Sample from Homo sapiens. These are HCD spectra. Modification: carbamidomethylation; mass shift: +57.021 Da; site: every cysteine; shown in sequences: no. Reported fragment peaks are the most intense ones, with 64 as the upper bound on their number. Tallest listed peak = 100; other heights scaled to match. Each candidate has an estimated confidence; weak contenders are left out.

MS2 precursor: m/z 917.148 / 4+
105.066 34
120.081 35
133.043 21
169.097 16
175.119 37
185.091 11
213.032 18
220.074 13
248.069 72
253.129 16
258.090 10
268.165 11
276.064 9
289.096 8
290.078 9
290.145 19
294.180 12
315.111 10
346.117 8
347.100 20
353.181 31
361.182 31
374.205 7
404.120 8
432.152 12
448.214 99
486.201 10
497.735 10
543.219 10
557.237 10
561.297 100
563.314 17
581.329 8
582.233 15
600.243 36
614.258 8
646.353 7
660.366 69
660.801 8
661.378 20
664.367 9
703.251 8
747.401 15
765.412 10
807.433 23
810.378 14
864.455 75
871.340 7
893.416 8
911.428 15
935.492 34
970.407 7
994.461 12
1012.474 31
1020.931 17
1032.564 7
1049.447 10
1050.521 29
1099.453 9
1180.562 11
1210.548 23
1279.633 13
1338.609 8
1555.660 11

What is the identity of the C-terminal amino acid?
R (arginine).

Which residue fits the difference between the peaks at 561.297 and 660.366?
For a gap of 99.069, the match is valine (V), with residue mass 99.068.

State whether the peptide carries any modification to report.
No, there is none to report.

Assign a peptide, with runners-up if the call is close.
SCPSPAPLTTPAVCEGPCVEGCQCDAGFVLSADR - 0.99

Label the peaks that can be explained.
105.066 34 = none
120.081 35 = imm(F)
133.043 21 = imm(C(cam))
169.097 16 = internal PA
175.119 37 = y_1
185.091 11 = internal PS
213.032 18 = none
220.074 13 = a_2
248.069 72 = b_2
253.129 16 = none
258.090 10 = internal CP
268.165 11 = internal PAV
276.064 9 = internal CD
289.096 8 = internal CQ
290.078 9 = internal CE
290.145 19 = y_2
294.180 12 = none
315.111 10 = internal GPC
346.117 8 = internal GCQ
347.100 20 = internal CEG
353.181 31 = internal PSPA
361.182 31 = y_3
374.205 7 = none
404.120 8 = internal QCD
432.152 12 = b_4
448.214 99 = y_4
486.201 10 = internal PCVE
497.735 10 = none
543.219 10 = internal PCVEG
557.237 10 = internal PAVCE
561.297 100 = y_5
563.314 17 = internal PSPAPL
581.329 8 = internal PAPLTT
582.233 15 = b_6-H2O
600.243 36 = b_6
614.258 8 = internal PAVCEG
646.353 7 = none
660.366 69 = y_6
660.801 8 = y_12-H2O(2+)
661.378 20 = none
664.367 9 = none
703.251 8 = internal PCVEGC
747.401 15 = none
765.412 10 = none
807.433 23 = y_7
810.378 14 = b_8
864.455 75 = y_8
871.340 7 = none
893.416 8 = b_9-H2O
911.428 15 = b_9
935.492 34 = y_9
970.407 7 = none
994.461 12 = b_10-H2O
1012.474 31 = b_10
1020.931 17 = y_18(2+)
1032.564 7 = none
1049.447 10 = y_19(2+)
1050.521 29 = y_10
1099.453 9 = none
1180.562 11 = b_12
1210.548 23 = y_11
1279.633 13 = b_13
1338.609 8 = y_12
1555.660 11 = y_14